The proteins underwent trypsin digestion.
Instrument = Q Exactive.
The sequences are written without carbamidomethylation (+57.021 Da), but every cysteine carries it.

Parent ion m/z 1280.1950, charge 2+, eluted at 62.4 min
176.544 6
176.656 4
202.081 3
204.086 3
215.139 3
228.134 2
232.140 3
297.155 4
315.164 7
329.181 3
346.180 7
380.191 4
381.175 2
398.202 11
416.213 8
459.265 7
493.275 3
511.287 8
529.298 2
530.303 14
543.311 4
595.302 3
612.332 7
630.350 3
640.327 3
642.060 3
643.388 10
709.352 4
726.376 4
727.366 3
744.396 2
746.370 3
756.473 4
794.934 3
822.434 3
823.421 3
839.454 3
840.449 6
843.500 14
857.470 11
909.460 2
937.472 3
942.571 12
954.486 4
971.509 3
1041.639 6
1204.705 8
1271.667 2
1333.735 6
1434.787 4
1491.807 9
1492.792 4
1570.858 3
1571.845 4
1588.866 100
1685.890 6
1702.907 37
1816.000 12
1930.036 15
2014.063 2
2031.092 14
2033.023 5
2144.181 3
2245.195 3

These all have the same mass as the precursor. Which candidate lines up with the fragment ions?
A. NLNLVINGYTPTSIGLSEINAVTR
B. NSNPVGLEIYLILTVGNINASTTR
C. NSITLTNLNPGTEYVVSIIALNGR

NSITLTNLNPGTEYVVSIIALNGR, listed as C. Counting the matched b and y ions gives 2 for A, 1 for B and 29 for C.

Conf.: confident, 99%
Annotation:
y2	232.14
y3	346.18
y4	459.27
y5	530.30
y6	643.39
y7	756.47
y8	843.50
y9	942.57
y10	1041.64
y11	1204.71
y12	1333.74
y13	1434.79
y14	1491.81
y15	1588.87
y15++	794.93
y16	1702.91
y17	1816.00
y18	1930.04
y19	2031.09
y20	2144.18
y21	2245.20
b2	202.08
b3	315.16
b4	416.21
b5	529.30
b6	630.35
b7	744.40
b8	857.47
b9	971.51
y15-H2O	1570.86
y15-NH3	1571.85
y16-NH3	1685.89
y19-NH3	2014.06
b3-H2O	297.16
b4-H2O	398.20
b5-H2O	511.29
b6-H2O	612.33
b7-H2O	726.38
b7-NH3	727.37
b8-H2O	839.45
b8-NH3	840.45
b9-NH3	954.49
parent-NH3++	1271.67
internal IT	215.14
internal NL	228.13
internal LTN	329.18